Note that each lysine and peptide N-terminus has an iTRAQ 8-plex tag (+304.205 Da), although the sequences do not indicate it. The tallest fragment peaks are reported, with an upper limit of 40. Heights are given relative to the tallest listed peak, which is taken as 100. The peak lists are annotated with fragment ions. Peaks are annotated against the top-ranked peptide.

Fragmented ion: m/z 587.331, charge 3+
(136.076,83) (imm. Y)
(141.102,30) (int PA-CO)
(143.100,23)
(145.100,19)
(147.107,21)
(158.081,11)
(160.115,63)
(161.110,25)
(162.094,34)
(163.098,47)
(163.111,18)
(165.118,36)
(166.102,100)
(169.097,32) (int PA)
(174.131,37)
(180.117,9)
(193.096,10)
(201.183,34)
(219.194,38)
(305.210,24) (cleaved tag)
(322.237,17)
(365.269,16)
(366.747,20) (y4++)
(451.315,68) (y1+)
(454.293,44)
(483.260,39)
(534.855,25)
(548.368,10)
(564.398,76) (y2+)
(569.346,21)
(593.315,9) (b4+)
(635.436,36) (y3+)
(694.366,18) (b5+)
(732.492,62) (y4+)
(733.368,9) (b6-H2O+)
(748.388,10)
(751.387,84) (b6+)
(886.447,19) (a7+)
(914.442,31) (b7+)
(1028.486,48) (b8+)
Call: SGGSTGYNPALK - very strong, 99%
Monoisotopic mass: 1758.9726 Da | Backbone bonds with an ion: 8 of 11 | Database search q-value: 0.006 | Specificity: one end was not made by the enzyme | Residues the ladder does not order: S1-S4

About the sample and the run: The sample derives from Bos taurus. The study examines how infection with the liver fluke Fasciola gigantica changes the serum proteome of water buffaloes, in search of diagnostic biomarkers. Infected and mock-infected buffaloes were sampled at 3, 42 and 70 days post-infection, and pooled serum samples were compared by iTRAQ 8-plex labelling. Selected proteins were then validated by PRM. Sample details: material: serum; extract: abundant protein depletion (ProteoMiner), tryptic peptides. Digested with trypsin. How were the spectra acquired? On LTQ Orbitrap, using HCD.